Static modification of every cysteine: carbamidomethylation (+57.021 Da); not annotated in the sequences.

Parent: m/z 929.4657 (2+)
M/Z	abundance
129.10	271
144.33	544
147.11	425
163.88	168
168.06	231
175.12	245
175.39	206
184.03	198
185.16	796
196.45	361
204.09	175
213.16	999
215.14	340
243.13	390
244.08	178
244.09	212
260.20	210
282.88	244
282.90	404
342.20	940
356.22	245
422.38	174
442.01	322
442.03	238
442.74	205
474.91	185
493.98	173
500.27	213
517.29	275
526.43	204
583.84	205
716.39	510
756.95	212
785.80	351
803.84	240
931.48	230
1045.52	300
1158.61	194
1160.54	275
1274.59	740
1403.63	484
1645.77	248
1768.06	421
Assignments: y1 at 147.11 | y2 at 260.20 | y4 at 517.29 | y6 at 716.39 | y8 at 931.48 | y9 at 1045.52 | y10 at 1160.54 | y11 at 1274.59 | y12 at 1403.63 | y14 at 1645.77 | b2 at 213.16 | b3 at 342.20 | y1-H2O at 129.10 | y4-NH3 at 500.27 | a2 at 185.16 | internal LE-CO at 215.14 | internal LE at 243.13 | internal EN at 244.09 | internal LEL at 356.22
Proposed peptide: VLELENDNSQAQQELK
Confidence: very strong
Lower-ranked matches: nothing close
Mods: none
Elemental formula: C77H128N22O31
Intensity explained: 57%
Cleavages seen: 11 of 15
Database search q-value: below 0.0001
Protein: DnaJ homolog subfamily C member 7 (DNAJC7, A0A671XVM8)
Organism: Sparus aurata
Observed mass: 1856.917 Da

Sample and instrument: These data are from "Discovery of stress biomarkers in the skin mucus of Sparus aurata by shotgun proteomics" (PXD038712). The sample analysed here came from Sparus aurata. Sample details: material: skin mucus; treatment: hypoxia. Proteins were proteolysed with trypsin. MS instrument: Q Exactive.